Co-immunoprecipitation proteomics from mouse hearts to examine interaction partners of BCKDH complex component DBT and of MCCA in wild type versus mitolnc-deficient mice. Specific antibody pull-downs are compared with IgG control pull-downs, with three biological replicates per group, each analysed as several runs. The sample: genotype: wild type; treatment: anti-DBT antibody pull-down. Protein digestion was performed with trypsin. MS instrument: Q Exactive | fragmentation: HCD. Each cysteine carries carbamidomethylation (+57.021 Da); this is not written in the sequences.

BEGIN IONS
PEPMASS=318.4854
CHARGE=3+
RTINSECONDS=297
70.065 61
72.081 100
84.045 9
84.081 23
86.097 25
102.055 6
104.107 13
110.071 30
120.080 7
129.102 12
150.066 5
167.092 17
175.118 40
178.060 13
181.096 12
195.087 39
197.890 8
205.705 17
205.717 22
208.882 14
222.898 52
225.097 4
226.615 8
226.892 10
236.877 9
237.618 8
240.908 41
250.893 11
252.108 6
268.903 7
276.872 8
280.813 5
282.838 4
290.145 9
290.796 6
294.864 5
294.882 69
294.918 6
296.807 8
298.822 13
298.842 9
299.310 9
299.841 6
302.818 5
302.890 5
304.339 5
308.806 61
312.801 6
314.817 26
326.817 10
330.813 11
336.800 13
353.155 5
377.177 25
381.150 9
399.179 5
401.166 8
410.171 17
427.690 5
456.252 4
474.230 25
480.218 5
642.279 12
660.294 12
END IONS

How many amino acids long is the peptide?
9 residues in total.

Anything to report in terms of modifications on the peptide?
No, none to report.

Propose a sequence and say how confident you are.
VGHGEPSDR, 99%

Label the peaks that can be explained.
70.07 [imm P] | 72.08 [imm V] | 84.05 [imm E-H2O] | 102.06 [imm E] | 110.07 [imm H] | 129.10 [a2] | 175.12 [y1] | 237.62 [y4++] | 252.11 [internal GHG] | 290.15 [y2] | 377.18 [y3] | 381.15 [internal GHGE] | 399.18 [y7++] | 427.69 [y8++] | 474.23 [y4] | 480.22 [b5] | 642.28 [y6-H2O] | 660.29 [y6]

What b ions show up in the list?
b5.

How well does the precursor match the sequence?
Expected m/z 318.4860; deviation -2.0 ppm.

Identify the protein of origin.
Hydroxysteroid dehydrogenase-like protein 2 (Hsdl2, Q2TPA8), residues 428 to 436.

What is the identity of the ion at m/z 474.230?
Identity of m/z 474.230: y4 - the last 4 residues (PSDR), charge 1+.